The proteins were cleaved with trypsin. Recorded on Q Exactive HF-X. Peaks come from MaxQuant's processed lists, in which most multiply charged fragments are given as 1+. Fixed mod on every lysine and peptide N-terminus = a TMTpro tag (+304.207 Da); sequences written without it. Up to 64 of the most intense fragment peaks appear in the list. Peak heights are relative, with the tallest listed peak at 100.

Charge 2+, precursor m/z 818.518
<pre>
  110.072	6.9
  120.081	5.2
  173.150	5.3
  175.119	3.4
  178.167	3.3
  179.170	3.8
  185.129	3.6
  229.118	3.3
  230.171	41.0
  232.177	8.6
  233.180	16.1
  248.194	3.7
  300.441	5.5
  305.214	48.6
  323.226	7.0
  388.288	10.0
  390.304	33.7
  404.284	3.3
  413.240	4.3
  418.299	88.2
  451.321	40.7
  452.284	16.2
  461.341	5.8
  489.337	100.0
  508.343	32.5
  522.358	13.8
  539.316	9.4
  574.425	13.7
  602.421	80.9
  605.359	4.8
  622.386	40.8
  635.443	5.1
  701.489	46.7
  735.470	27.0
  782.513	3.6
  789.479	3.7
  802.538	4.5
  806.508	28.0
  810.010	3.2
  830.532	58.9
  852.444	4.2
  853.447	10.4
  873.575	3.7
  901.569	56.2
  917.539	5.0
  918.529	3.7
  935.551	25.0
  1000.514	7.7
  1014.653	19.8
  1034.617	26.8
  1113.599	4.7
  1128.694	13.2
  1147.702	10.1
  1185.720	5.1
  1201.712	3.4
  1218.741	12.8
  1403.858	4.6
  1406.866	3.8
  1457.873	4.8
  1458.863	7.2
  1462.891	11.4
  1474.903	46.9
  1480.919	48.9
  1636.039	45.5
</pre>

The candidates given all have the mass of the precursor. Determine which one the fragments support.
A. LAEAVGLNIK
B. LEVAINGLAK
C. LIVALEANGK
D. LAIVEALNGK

Final answer: D, LAIVEALNGK.

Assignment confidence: firm, 99%
What each peak is:
451.321  y1 +K
508.343  y2 +G
622.386  y3 +N
735.470  y4 +L
806.508  y5 +A
935.551  y6 +E
1034.617  y7 +V
1147.702  y8 +I
1218.741  y9 +A
418.299  b1 +L
489.337  b2 +A
602.421  b3 +I
701.489  b4 +V
830.532  b5 +E
901.569  b6 +A
1014.653  b7 +L
1128.694  b8 +N
1185.720  b9 +G
605.359  y3-NH3
789.479  y5-NH3
917.539  y6-H2O
918.529  y6-NH3
1201.712  y9-NH3
390.304  a1
461.341  a2
574.425  a3
802.538  a5
873.575  a6
810.010  prec-NH3^2
1636.039  prec
185.129  AI internal
229.118  VE internal
413.240  AIVE internal
305.214  cleaved tag